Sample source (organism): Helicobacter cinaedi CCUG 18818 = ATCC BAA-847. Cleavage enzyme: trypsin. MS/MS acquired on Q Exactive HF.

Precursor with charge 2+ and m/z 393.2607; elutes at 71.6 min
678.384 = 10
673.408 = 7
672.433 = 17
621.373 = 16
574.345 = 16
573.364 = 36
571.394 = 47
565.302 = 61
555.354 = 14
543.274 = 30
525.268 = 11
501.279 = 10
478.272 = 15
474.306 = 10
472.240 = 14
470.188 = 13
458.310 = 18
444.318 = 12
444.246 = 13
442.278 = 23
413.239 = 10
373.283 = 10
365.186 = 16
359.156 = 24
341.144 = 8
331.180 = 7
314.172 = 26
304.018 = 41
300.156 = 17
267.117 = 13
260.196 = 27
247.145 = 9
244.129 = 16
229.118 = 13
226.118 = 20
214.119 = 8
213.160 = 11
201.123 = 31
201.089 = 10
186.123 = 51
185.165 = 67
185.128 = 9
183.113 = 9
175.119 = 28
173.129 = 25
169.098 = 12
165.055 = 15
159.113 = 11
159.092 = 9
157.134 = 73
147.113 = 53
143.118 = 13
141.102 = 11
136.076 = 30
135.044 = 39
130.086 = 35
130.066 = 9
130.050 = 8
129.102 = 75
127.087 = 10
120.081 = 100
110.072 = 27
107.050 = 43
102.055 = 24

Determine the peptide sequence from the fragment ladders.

For the precursor at m/z 393.2607 in charge state 2+, the neutral mass is 784.507 Da.

y series | from C-terminus | start H2O + H+ (19.018):
y1 147.113: +128.095 = K
y2 260.196: +113.083 = L/I
y3 373.283: +113.087 = L/I
y4 444.318: +71.035 = A
y5 573.364: +129.046 = E
y6 672.433: +99.069 = V
Subtract the last y ion from the whole peptide (MH+): 113.08 = L/I

The b ladder begins at 1.007 (a proton) and is read from the N-terminus:
b2 213.160: +212.153 = possibly L/I + V (order not shown)
b4 413.239: +200.079 = possibly A + E (order not shown)
Delta (MH+ - H2O - last b): 354.26 = a stretch of undetermined residues

Sequence matched: LVEALLK (theoretical mass 784.506 Da). The ladders do not distinguish L from I.

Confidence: high, 99%
Ions assigned:
102.055 immonium E
129.102 y1-H2O
130.086 y1-NH3
147.113 y1
185.165 a2
213.160 b2
260.196 y2
373.283 y3
413.239 b4
444.318 y4
555.354 y5-H2O
573.364 y5
672.433 y6